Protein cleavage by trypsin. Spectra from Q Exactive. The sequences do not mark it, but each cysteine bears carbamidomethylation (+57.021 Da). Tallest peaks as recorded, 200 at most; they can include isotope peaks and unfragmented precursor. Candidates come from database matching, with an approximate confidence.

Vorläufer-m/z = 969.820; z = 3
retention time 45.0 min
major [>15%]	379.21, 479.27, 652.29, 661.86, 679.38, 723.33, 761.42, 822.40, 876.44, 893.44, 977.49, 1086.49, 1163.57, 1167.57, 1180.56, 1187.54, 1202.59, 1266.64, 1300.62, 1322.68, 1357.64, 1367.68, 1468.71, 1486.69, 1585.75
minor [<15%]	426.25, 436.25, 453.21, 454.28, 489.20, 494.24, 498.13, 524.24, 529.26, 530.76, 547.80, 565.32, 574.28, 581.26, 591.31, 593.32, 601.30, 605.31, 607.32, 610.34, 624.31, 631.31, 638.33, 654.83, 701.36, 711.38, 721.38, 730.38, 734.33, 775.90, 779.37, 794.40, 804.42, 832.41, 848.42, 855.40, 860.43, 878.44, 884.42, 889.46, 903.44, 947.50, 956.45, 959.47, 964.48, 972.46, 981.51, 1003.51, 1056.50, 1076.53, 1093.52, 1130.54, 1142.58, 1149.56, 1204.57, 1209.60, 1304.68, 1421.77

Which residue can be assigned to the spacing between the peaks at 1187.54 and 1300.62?
The interval measures 113.08 and matches leucine or isoleucine (L/I), residue mass 113.08.

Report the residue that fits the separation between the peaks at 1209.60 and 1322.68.
The observed gap, 113.08, agrees with the residue mass of leucine or isoleucine (L/I), 113.08.

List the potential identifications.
{"HVLGWKPEFDLVEGLTDSYNLDFGR": "99%"}

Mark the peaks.
y3 = 379.21, y4 = 494.24, y5 = 607.32, y6 = 721.38, y7 = 884.42, y9 = 1086.49, y10 = 1187.54, y11 = 1300.62, y12 = 1357.64, y13 = 1486.69, y14 = 1585.75, b5 = 593.32, b8 = 947.50, b9²⁺ = 547.80, b10 = 1209.60, b10²⁺ = 605.31, b11 = 1322.68, b11²⁺ = 661.86, b12 = 1421.77, b12²⁺ = 711.38, b13²⁺ = 775.90, b14²⁺ = 804.42, y17-NH3²⁺ = 972.46, y20-NH3²⁺ = 1149.56, b11-H2O = 1304.68, b18-H2O²⁺ = 1003.51, int PEFD = 489.20

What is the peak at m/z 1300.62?
Peak m/z 1300.62 -> y11: the last 11 residues (LTDSYNLDFGR), charge 1+.